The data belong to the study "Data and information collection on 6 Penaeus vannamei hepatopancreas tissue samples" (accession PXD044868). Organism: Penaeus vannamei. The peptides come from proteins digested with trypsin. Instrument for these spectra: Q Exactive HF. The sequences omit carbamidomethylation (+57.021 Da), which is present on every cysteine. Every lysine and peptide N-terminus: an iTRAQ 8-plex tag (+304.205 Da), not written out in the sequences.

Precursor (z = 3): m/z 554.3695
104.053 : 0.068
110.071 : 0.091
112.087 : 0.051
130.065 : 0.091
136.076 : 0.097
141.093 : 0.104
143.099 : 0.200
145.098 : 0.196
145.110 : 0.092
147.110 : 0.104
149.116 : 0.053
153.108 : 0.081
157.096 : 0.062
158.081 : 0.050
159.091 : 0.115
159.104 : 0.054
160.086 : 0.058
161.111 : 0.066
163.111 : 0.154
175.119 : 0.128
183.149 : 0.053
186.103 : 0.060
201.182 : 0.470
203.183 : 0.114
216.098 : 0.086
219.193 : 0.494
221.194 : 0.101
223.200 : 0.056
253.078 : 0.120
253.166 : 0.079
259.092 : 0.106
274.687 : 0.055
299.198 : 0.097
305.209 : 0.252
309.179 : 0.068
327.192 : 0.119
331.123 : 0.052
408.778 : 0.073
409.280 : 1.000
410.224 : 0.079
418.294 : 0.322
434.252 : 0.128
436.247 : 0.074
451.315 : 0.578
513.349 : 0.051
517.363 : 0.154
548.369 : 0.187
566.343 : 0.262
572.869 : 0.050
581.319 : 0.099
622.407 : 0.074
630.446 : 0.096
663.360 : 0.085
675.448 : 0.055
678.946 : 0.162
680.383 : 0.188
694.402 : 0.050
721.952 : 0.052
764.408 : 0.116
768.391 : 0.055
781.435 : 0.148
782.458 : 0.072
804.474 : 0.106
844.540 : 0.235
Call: LVLVDLRPK
Probability: 0.98
Elemental formula: C63[13C]14H137N19[15N]2O18 | Calculated mass: 1660.0861 Da | Explained intensity: 35% | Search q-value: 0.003 | From protein: Serine hydroxymethyltransferase (C7M84_017570, A0A423SJP6) | Protein positions: 356-364 | Precursor neutral mass: 1660.087 Da | Residues the ladder does not order: V4-D5, L6-R7
Peak assignments:
104.053 : 0.068 [?]
110.071 : 0.091 [?]
112.087 : 0.051 [R-NH3 immonium]
130.065 : 0.091 [?]
136.076 : 0.097 [?]
141.093 : 0.104 [?]
143.099 : 0.200 [?]
145.098 : 0.196 [?]
145.110 : 0.092 [?]
147.110 : 0.104 [?]
149.116 : 0.053 [?]
153.108 : 0.081 [?]
157.096 : 0.062 [?]
158.081 : 0.050 [?]
159.091 : 0.115 [?]
159.104 : 0.054 [?]
160.086 : 0.058 [?]
161.111 : 0.066 [?]
163.111 : 0.154 [?]
175.119 : 0.128 [?]
183.149 : 0.053 [?]
186.103 : 0.060 [?]
201.182 : 0.470 [?]
203.183 : 0.114 [?]
216.098 : 0.086 [?]
219.193 : 0.494 [?]
221.194 : 0.101 [?]
223.200 : 0.056 [?]
253.078 : 0.120 [?]
253.166 : 0.079 [?]
259.092 : 0.106 [?]
274.687 : 0.055 [y2++]
299.198 : 0.097 [?]
305.209 : 0.252 [cleaved tag]
309.179 : 0.068 [?]
327.192 : 0.119 [?]
331.123 : 0.052 [?]
408.778 : 0.073 [?]
409.280 : 1.000 [y4++]
410.224 : 0.079 [?]
418.294 : 0.322 [b1]
434.252 : 0.128 [?]
436.247 : 0.074 [?]
451.315 : 0.578 [y1]
513.349 : 0.051 [?]
517.363 : 0.154 [b2]
548.369 : 0.187 [y2]
566.343 : 0.262 [?]
572.869 : 0.050 [y7++]
581.319 : 0.099 [?]
622.407 : 0.074 [y8++]
630.446 : 0.096 [b3]
663.360 : 0.085 [?]
675.448 : 0.055 [?]
678.946 : 0.162 [?]
680.383 : 0.188 [?]
694.402 : 0.050 [?]
721.952 : 0.052 [?]
764.408 : 0.116 [?]
768.391 : 0.055 [?]
781.435 : 0.148 [?]
782.458 : 0.072 [?]
804.474 : 0.106 [?]
844.540 : 0.235 [b5]